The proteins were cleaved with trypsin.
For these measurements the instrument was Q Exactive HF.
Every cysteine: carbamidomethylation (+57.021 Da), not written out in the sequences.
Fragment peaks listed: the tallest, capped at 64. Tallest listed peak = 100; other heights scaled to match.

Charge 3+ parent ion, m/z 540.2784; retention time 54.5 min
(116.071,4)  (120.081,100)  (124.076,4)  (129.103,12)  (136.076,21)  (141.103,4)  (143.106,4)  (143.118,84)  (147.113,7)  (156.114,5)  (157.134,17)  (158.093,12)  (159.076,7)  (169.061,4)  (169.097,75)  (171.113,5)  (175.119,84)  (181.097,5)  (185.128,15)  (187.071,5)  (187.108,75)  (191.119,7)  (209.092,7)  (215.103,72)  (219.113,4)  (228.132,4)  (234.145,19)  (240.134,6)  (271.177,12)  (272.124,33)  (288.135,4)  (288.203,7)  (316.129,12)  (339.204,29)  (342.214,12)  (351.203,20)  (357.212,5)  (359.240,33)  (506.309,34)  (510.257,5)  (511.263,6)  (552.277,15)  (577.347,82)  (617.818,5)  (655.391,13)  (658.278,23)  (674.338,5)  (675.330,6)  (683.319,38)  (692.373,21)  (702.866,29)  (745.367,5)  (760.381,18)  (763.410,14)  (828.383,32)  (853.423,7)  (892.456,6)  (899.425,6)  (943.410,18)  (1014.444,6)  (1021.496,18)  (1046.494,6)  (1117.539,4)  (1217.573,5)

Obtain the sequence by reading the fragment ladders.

With a charge of 3+, the precursor at m/z 540.2784 amounts to 1617.813 Da as a neutral molecule.

y series | from C-terminus | start H2O + H+ (19.018):
y1 175.119: +156.101 = R
y2 288.203: +113.084 = L/I
y3 359.240: +71.037 = A
y4 506.309: +147.069 = F
y5 577.347: +71.038 = A
y6 692.373: +115.026 = D
y7 763.410: +71.037 = A
y8 892.456: +129.046 = E
y9 1021.496: +129.040 = E
Going from the last y ion to the whole peptide (MH+): 597.32 = residues not identified by this step

b-ion ladder, read starting at the N-terminus, from a single proton (1.007):
b2 215.103: +214.096 = possibly D + V (order not shown)
b3 272.124: +57.021 = G

Across the two ladders, b 272.124 to the complement of y 1021.496: 326.21 = residues not identified by this step

Result: [214.096]G[326.21]EEADAFALR, incomplete where a mass is shown. L stands for leucine or isoleucine, which have the same mass.

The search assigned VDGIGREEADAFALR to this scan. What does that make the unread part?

Gap 214.096 -> VD (214.095)
Gap 326.21 -> IGR (326.207)
The peptide's calculated mass is 1617.811 Da.

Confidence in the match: firm, 99%
What each peak is: 175.119 [y(1)] | 288.203 [y(2)] | 359.240 [y(3)] | 506.309 [y(4)] | 577.347 [y(5)] | 692.373 [y(6)] | 763.410 [y(7)] | 892.456 [y(8)] | 1021.496 [y(9)] | 617.818 [y(11)++] | 702.866 [y(13)++] | 760.381 [y(14)++] | 215.103 [b(2)] | 272.124 [b(3)] | 158.093 [y(1)-NH3] | 271.177 [y(2)-NH3] | 342.214 [y(3)-NH3] | 187.108 [a(2)] | 143.118 [internal GI-CO] | 157.134 [internal AL-CO] | 159.076 [internal AD-CO] | 171.113 [internal GI] | 185.128 [internal AL] | 187.071 [internal AD] | 191.119 [internal AF-CO] | 219.113 [internal AF] | 228.132 [internal GIG] | 120.081 [F immonium]